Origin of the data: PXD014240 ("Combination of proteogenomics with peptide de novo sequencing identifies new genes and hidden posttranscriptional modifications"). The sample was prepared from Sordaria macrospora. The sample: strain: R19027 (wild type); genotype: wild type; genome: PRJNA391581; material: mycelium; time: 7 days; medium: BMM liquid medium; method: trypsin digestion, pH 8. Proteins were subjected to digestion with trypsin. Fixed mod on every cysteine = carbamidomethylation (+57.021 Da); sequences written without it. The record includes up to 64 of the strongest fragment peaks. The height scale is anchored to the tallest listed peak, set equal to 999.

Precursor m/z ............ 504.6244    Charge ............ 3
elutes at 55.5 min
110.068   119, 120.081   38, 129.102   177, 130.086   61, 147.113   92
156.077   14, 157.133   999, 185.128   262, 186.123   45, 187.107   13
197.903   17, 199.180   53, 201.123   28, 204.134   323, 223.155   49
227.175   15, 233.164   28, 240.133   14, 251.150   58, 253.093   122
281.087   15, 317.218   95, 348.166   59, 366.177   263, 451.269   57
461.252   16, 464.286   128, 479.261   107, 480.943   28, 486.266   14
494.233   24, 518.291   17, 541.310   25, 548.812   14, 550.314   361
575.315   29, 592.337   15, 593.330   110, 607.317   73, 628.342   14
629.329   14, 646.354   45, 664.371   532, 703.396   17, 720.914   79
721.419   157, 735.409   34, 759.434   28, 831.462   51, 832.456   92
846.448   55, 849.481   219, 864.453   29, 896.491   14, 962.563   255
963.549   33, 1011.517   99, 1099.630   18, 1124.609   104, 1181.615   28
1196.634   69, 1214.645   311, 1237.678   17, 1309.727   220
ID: ALLDHLQKEFLGK (99%)
Monoisotopic mass: 1510.8508 Da | Error: +0.4 ppm | Bonds covered: 12 of 12 | Residues the ladder does not order: none
Fragment ions: {"a2": 157.13, "y11(2+)": 664.37, "y9(2+)": 550.31, "y2": 204.13, "y10": 1214.65, "internal-LDH": 366.18, "b2": 185.13, "y8": 962.56, "y11-H2O": 1309.73, "y7": 849.48, "y1-H2O": 129.10, "y6": 721.42, "y4": 464.29, "internal-DH": 253.09, "immonium H": 110.07, "y5": 593.33, "internal-LLDH": 479.26, "y3": 317.22, "y7-NH3": 832.46, "y1": 147.11, "y12(2+)": 720.91, "y10-H2O": 1196.63, "y1-NH3": 130.09, "internal-HL": 251.15, "b8-H2O(2+)": 451.27, "internal-LL-CO": 199.18, "y7-H2O": 831.46, "internal-HL-CO": 223.16, "b11-NH3(2+)": 646.35, "y2-H2O": 186.12, "immonium F": 120.08, "y5-H2O": 575.32, "y12(3+)": 480.94, "y9-H2O(2+)": 541.31, "internal-DHLQ": 494.23, "y9": 1099.63, "internal-LL": 227.18, "y2-NH3": 187.11}